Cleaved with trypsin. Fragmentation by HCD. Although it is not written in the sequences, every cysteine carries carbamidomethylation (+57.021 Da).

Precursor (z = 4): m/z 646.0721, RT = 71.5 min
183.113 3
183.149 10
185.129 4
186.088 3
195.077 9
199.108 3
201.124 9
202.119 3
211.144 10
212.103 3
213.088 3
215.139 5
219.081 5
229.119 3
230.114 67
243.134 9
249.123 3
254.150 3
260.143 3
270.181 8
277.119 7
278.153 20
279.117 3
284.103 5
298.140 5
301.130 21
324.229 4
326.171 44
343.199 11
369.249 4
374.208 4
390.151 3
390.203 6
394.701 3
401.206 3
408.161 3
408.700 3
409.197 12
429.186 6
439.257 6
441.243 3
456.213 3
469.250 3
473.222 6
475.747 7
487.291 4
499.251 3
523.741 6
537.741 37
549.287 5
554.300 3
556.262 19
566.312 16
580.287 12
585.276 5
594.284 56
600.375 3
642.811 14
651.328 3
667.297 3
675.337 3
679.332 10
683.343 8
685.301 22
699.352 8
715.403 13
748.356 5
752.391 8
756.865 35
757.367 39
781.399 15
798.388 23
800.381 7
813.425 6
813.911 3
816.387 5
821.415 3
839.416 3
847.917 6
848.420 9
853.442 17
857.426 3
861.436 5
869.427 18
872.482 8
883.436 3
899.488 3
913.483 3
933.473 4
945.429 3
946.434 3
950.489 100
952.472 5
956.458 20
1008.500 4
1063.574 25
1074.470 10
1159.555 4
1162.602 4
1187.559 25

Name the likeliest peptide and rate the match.
YHQHLHEELPLDLSALEFMMK (confidence 0.99)

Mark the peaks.
260.143 [y2-H2O] | 278.153 [y2] | 301.130 [b2] | 324.229 [internal-LPL] | 326.171 [internal-PLD] | 390.151 [internal-EFM-H2O] | 390.203 [internal-LEF] | 401.206 [internal-SALE] | 408.161 [internal-EFM] | 408.700 [b6^2] | 409.197 [y3] | 429.186 [b3] | 439.257 [internal-LPLD] | 473.222 [b7^2] | 537.741 [b8^2] | 556.262 [y4] | 585.276 [b9-H2O^2] | 594.284 [b9^2] | 642.811 [b10^2] | 667.297 [y5-H2O] | 679.332 [b5] | 685.301 [y5] | 699.352 [b11^2] | 748.356 [b12-NH3^2] | 756.865 [b12^2] | 757.367 [b12^2 13C] | 798.388 [y6] | 816.387 [b6] | 847.917 [b14-H2O^2] | 848.420 [b14-H2O^2 13C] | 869.427 [y7] | 883.436 [y15^2] | 945.429 [b7] | 946.434 [b7 13C] | 956.458 [y8] | 1074.470 [b8] | 1187.559 [b9]
Looks chimeric with: TQLPTWPFFR (2+, m/z 646.85): 230.114 [b2] | 343.199 [b3] | 566.312 [y4] | 752.391 [y5] | 950.489 [y7] | 1063.574 [y8]